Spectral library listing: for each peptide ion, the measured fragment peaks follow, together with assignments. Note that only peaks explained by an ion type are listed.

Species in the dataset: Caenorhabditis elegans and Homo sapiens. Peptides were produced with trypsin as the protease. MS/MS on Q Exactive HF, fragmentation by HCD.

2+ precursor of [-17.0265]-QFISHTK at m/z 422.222
> m/z:74.06, relInt:6, ann:T immonium
> m/z:84.05, relInt:7, ann:a1
> m/z:84.08, relInt:29, ann:K-NH3 immonium
> m/z:86.10, relInt:100, ann:L/I immonium
> m/z:101.11, relInt:4, ann:K immonium
> m/z:110.07, relInt:25, ann:H immonium
> m/z:120.08, relInt:25, ann:F immonium
> m/z:129.10, relInt:29, ann:y1-H2O
> m/z:130.09, relInt:18, ann:y1-NH3
> m/z:147.11, relInt:28, ann:y1
> m/z:173.13, relInt:2, ann:internal IS-CO
> m/z:197.10, relInt:4, ann:internal SH-CO
> m/z:201.12, relInt:14, ann:internal IS
> m/z:225.10, relInt:31, ann:internal SH
> m/z:230.15, relInt:5, ann:y2-H2O
> m/z:231.11, relInt:37, ann:a2
> m/z:239.11, relInt:8, ann:internal HT
> m/z:248.16, relInt:26, ann:y2
> m/z:259.11, relInt:4, ann:b2
> m/z:293.17, relInt:5, ann:y5^2
> m/z:308.14, relInt:3, ann:internal SHT-H2O
> m/z:320.17, relInt:3, ann:internal ISH-H2O
> m/z:326.15, relInt:10, ann:internal SHT
> m/z:338.18, relInt:4, ann:internal ISH
> m/z:367.21, relInt:7, ann:y3-H2O
> m/z:385.22, relInt:9, ann:y3
> m/z:454.24, relInt:11, ann:y4-H2O
> m/z:472.25, relInt:33, ann:y4
> m/z:567.32, relInt:5, ann:y5-H2O
> m/z:585.34, relInt:10, ann:y5
> m/z:596.28, relInt:2, ann:b5
Estimated confidence: very strong, 99%

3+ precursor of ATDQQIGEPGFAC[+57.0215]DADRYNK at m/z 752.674
> m/z:155.08, relInt:15, ann:b2-H2O
> m/z:159.08, relInt:5, ann:internal GE-CO
> m/z:171.11, relInt:4, ann:internal IG
> m/z:173.09, relInt:13, ann:b2
> m/z:187.07, relInt:11, ann:internal GE
> m/z:214.15, relInt:4, ann:internal QI-CO
> m/z:217.08, relInt:4, ann:internal TD
> m/z:242.15, relInt:4, ann:internal QI
> m/z:244.09, relInt:19, ann:internal DQ
> m/z:257.13, relInt:6, ann:internal QQ
> m/z:261.15, relInt:5, ann:y2
> m/z:270.11, relInt:8, ann:b3-H2O
> m/z:288.12, relInt:4, ann:b3
> m/z:302.15, relInt:10, ann:internal PGF
> m/z:345.14, relInt:4, ann:internal TDQ
> m/z:372.15, relInt:11, ann:internal DQQ
> m/z:398.16, relInt:4, ann:b4-H2O
> m/z:416.18, relInt:8, ann:b4
> m/z:527.20, relInt:4, ann:b5-NH3
> m/z:544.24, relInt:8, ann:b5
> m/z:580.32, relInt:11, ann:y4
> m/z:630.28, relInt:5, ann:y10^2
> m/z:658.79, relInt:6, ann:y11^2
> m/z:698.31, relInt:7, ann:y12-H2O^2
> m/z:698.80, relInt:14, ann:y12-NH3^2
> m/z:707.31, relInt:100, ann:y12^2
> m/z:762.83, relInt:6, ann:y13-H2O^2
> m/z:766.38, relInt:10, ann:y6
> m/z:800.35, relInt:22, ann:y14^2
> m/z:856.89, relInt:12, ann:y15^2
> m/z:881.41, relInt:8, ann:y7
> m/z:912.41, relInt:6, ann:y16-NH3^2
> m/z:1041.44, relInt:18, ann:y8
> m/z:1095.44, relInt:4, ann:y9-NH3
> m/z:1112.48, relInt:18, ann:y9
> m/z:1316.58, relInt:8, ann:y11
> m/z:1413.62, relInt:23, ann:y12
> m/z:1599.68, relInt:5, ann:y14
Estimated confidence: very strong, 99%